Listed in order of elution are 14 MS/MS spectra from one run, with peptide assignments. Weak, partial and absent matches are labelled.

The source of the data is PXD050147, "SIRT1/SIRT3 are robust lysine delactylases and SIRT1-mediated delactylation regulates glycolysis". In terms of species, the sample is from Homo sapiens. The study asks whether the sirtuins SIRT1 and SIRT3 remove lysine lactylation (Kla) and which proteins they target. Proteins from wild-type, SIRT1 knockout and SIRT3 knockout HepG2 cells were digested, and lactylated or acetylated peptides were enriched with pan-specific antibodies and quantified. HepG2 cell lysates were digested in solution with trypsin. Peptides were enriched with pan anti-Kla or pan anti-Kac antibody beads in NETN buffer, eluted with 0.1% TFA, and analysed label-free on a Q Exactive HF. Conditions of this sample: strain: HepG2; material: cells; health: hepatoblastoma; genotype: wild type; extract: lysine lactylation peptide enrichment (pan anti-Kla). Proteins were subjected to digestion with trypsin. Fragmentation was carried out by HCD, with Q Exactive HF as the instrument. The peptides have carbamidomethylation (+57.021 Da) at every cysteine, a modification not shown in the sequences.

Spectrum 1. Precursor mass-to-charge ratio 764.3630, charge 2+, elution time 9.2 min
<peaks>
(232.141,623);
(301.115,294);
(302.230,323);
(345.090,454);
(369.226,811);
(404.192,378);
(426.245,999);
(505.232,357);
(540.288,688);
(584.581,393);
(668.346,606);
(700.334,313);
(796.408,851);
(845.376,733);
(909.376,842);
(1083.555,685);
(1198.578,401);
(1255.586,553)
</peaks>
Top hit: GSQGDSK[Lactyl]QQNGPPR, probability 90%
Theoretical neutral mass: 1526.7073 Da
Error: +2.7 ppm
Matched intensity: 57%
Cleavages seen: 8 of 13
Protein match: PDZ and LIM domain protein 5 (PDLIM5, Q96HC4)
Stretches of unproven order: G1-Q3, S6-K7, P12-R14
Fragment assignments:
internal-QGD: 301.12
y3: 369.23
y4: 426.25
y5: 540.29
y6: 668.35
y7: 796.41
y9: 1083.56
y10: 1198.58
y11: 1255.59

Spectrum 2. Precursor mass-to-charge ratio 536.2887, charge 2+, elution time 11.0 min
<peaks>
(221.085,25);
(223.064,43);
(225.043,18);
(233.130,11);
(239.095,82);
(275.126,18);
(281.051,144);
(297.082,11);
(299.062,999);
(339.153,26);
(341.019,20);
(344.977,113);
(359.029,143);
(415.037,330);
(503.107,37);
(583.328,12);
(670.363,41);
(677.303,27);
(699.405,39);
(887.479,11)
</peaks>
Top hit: SPSTPAKSPK[Lactyl], probability 20%; SPSTPAK[Lactyl]SPK, probability 15%
Positional isomers that this scan does not fully resolve.
Fragment assignments under the best match:
y6: 699.41
y8: 887.48

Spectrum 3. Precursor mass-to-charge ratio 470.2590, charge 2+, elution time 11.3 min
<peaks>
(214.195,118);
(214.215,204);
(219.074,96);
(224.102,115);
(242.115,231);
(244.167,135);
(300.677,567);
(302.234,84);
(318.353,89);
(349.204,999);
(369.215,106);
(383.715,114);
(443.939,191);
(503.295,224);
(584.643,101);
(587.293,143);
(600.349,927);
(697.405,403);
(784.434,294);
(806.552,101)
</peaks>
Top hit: GPSPPGAK[Lactyl]R isolated at M+1, probability 90%
Theoretical neutral mass: 937.4981 Da
Matched intensity: 74%
Cleavages seen: 4 of 8
Protein match: ATPase WRNIP1 (WRNIP1, Q96S55)
Stretches of unproven order: G1-P2, G6-R9
Fragment assignments:
b3-H2O: 224.10
b3: 242.12
y5++: 300.68
y6++: 349.20
y7-H2O++: 383.72
y4: 503.30
y5: 600.35
y6: 697.41
y7: 784.43

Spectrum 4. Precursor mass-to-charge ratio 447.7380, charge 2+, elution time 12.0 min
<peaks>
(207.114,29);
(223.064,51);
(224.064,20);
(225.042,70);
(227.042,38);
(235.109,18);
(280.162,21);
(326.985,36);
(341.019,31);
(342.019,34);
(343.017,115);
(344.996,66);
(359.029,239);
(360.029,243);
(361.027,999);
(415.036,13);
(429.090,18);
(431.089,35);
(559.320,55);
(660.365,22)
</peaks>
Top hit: AYTPSK[Lactyl]R, probability 35%
Fragment assignments:
a2: 207.11
b2: 235.11
y4++: 280.16
y4: 559.32
y5: 660.37

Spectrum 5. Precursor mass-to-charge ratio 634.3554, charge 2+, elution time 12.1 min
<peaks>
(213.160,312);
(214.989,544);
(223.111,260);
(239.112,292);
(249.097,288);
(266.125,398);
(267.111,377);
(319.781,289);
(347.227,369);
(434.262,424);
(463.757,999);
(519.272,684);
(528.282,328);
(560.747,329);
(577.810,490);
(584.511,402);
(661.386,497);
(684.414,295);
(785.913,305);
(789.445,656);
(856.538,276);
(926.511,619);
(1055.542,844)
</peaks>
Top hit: IVEHQNLSK[Lactyl]K, probability 75%; IVEHQNLSKK[Lactyl], probability 15%
Positional isomers that this scan does not fully resolve.
Protein match: ESF1 homolog (ESF1, Q9H501)
Fragment assignments under the best match:
b2: 213.16
internal-EH-CO: 239.11
internal-EH-H2O: 249.10
internal-HQ: 266.13
internal-EH: 267.11
y2: 347.23
y3: 434.26
y7++: 463.76
y8-H2O++: 519.27
y8++: 528.28
y9++: 577.81
y5: 661.39
y6: 789.45
y7: 926.51
y8: 1055.54

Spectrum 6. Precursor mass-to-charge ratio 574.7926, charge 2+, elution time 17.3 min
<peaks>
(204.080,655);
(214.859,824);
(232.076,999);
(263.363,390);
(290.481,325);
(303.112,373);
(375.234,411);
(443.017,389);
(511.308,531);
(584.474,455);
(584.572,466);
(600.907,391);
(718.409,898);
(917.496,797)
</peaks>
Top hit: CAAQTLEK[Lactyl]R, probability 70%
Fragment assignments:
a2: 204.08
b2: 232.08
b3: 303.11
y2: 375.23
y5: 718.41
y7: 917.50

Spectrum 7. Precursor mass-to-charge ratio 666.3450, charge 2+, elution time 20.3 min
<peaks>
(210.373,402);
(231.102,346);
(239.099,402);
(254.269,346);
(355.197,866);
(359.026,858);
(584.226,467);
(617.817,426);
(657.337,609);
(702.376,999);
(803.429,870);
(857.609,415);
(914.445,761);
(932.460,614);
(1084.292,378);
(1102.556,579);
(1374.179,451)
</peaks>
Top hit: QTGIETPNK[Lactyl]SGK, probability 35%
Fragment assignments:
precursor-H2O++: 657.34
y6: 702.38
y7: 803.43
y8-H2O: 914.45
y8: 932.46
y10: 1102.56

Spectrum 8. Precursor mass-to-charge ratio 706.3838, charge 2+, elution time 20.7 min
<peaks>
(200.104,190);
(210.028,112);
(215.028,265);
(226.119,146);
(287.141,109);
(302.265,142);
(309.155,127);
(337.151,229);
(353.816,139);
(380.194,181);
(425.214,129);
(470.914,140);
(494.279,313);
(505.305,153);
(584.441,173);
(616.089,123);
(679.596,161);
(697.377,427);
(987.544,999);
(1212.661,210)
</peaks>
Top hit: QAGPAPAAATAASK[Lactyl]K, probability 35%
Fragment assignments:
b2: 200.10
internal-AGP: 226.12
b4-NH3: 337.15
b5: 425.21
y10++: 494.28
y4: 505.31
precursor-H2O++: 697.38
y10: 987.54
y13: 1212.66

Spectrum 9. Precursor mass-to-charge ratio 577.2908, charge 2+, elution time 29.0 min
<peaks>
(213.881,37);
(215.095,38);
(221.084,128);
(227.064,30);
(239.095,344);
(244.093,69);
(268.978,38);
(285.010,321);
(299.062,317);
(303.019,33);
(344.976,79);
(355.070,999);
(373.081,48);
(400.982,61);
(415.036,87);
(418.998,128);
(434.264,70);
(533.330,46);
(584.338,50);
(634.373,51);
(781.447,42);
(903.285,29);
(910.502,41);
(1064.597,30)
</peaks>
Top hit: DQEFTVK[Lactyl]SK, probability 35%
Fragment assignments:
b2-NH3: 227.06
b2: 244.09
y3: 434.26
y4: 533.33
y5: 634.37
y6: 781.45
y7: 910.50

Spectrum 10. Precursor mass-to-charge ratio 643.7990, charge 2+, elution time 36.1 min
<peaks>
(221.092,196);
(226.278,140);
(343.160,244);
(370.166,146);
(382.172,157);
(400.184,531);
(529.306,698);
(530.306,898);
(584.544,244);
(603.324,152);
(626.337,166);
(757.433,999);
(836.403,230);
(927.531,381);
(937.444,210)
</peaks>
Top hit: YGETCFPK[Lactyl]GR, probability 40%
Fragment assignments:
b2: 221.09
y4: 529.31
y6: 836.40
y7: 937.44

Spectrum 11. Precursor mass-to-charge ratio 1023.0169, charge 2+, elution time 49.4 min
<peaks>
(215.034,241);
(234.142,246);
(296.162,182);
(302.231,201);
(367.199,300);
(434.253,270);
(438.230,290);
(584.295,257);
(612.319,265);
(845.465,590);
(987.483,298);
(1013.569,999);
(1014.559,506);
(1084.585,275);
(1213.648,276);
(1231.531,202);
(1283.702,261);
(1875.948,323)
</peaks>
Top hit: APPTACYAGAAPAPSQVK[Lactyl]SK isolated at M+1, probability 40%
Fragment assignments:
y2: 234.14
b4: 367.20
y3: 434.25
b5: 438.23
y7: 845.47
y9: 1013.57
y10: 1084.59
y13: 1283.70
y18: 1875.95

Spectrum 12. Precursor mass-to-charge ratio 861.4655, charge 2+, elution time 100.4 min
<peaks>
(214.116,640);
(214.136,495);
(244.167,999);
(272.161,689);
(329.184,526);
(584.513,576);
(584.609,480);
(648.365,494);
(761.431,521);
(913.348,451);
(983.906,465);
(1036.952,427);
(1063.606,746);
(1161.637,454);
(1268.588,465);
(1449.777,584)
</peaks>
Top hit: K[Lactyl]AGCAVTSLLASELTK isolated at M+1, probability 40%
Fragment assignments:
a2: 244.17
b2: 272.16
b3: 329.18
y6: 648.37
y7: 761.43
y14: 1449.78

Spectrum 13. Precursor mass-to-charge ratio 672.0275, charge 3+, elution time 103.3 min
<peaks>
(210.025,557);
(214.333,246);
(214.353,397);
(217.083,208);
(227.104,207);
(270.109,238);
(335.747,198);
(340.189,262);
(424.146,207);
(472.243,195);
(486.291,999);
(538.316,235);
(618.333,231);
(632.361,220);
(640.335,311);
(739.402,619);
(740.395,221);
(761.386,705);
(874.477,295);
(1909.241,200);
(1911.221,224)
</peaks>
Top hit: LPDNK[Lactyl]VIASELGSMPELK isolated at M+1, probability 40%
Fragment assignments:
internal-SE: 217.08
internal-PE: 227.10
internal-PEL: 340.19
y4: 486.29
b11-NH3++: 618.33
b5: 640.34
b6: 739.40
y7: 761.39
y8: 874.48

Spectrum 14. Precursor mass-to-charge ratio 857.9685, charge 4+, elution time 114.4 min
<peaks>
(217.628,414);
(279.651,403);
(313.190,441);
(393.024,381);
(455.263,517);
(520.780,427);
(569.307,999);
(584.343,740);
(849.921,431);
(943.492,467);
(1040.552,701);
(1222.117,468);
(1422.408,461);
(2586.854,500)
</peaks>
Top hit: LQAAATLTEVANGIESLGVKPDLPPPPSK[Lactyl]APM[Oxidation]K, probability 25%; LQAAATLTEVANGIESLGVKPDLPPPPSKAPM[Oxidation]K[Lactyl], probability 10%
Positional isomers that this scan does not fully resolve.
Fragment assignments under the best match:
b3: 313.19
b5: 455.26
y9++: 520.78
y10++: 569.31
y8: 943.49
y9: 1040.55